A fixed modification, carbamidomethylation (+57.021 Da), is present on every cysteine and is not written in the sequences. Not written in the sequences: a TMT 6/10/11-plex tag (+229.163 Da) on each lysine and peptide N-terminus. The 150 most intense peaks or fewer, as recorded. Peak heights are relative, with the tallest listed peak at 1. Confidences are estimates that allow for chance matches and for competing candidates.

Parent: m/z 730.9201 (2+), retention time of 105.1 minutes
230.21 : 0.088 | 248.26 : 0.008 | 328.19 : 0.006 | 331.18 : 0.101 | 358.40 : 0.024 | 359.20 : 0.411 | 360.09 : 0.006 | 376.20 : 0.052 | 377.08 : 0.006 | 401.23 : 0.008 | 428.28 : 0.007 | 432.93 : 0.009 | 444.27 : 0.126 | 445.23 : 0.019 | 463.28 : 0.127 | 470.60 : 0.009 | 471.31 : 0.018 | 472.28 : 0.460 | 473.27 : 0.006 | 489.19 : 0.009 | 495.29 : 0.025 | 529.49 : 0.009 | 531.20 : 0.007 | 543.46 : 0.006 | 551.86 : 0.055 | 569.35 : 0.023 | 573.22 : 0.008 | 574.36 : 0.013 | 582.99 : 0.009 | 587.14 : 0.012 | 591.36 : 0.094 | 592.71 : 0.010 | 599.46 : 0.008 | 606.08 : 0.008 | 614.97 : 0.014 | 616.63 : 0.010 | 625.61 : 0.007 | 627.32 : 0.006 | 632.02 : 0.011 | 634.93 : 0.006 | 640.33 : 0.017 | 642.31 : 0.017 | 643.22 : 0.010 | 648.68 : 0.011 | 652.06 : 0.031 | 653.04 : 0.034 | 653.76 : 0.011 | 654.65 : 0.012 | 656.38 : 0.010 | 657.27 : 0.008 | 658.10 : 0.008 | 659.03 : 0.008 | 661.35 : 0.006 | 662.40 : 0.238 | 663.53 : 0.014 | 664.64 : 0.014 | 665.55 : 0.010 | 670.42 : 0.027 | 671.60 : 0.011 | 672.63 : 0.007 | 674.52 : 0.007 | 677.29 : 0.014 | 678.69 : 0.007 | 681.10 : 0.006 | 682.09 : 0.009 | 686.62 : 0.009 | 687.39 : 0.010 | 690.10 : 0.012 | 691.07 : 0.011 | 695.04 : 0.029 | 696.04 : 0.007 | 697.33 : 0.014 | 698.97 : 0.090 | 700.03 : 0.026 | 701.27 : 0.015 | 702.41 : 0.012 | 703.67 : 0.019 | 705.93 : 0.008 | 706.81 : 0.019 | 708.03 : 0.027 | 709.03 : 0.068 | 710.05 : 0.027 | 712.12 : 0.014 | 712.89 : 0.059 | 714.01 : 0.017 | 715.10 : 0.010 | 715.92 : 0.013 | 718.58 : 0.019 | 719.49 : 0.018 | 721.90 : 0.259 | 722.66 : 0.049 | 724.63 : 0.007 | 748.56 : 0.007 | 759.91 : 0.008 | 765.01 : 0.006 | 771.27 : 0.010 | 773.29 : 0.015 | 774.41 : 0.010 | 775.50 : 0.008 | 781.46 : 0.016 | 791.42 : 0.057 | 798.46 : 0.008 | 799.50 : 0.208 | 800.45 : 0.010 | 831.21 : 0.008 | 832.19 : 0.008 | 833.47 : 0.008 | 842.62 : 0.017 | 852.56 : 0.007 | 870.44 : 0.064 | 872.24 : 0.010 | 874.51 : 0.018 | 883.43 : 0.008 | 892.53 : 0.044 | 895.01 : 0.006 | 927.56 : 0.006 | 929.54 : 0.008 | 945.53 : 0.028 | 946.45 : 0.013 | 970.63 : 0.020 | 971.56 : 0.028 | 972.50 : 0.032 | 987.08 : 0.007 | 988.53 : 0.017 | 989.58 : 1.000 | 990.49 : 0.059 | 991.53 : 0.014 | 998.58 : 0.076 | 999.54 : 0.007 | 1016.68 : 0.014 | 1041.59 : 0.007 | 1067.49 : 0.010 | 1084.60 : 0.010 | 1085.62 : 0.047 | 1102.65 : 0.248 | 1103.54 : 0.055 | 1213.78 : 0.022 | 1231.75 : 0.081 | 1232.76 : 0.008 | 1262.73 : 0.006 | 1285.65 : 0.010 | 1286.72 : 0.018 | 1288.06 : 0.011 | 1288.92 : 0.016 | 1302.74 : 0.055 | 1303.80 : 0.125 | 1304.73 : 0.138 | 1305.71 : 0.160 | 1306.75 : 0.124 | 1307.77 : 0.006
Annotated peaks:
376.20  y1
463.28  y2
591.36  y3
662.40  y4
791.42  y5
892.53  y6
989.58  y7
495.29  y7^2
1102.65  y8
551.86  y8^2
359.20  b1
472.28  b2
569.35  b3
670.42  b4
799.50  b5
870.44  b6
998.58  b7
358.40  y1-H2O
971.56  y7-H2O
972.50  y7-NH3
331.18  a1
444.27  a2
970.63  a7
721.90  prec-H2O^2
360.09  b1 isotope
377.08  y1 isotope
473.27  b2 isotope
663.53  y4 isotope
671.60  b4 isotope
800.45  b5 isotope
990.49  y7 isotope
999.54  b7 isotope
1103.54  y8 isotope
Candidate sequences:
* ELPTEAQSK (99%)
Mods: only the fixed ones
Error: -2.2 ppm
Share of listed intensity explained: 63%
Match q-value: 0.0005
Organism: Rattus norvegicus
Observed mass: 1459.826 Da
Cleavage: one end was not made by the enzyme

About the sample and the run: Taxon: Rattus norvegicus. Sample conditions: strain: Han Wistar (RjHan:WI); time: 12 weeks on diet; diet: CDAA and CSAA animals mixed in one TMT plex. The proteins were cleaved with trypsin. Mass spectrometer Orbitrap Fusion Lumos, fragmentation CID. The fragment scans are low resolution (about ±0.5 m/z).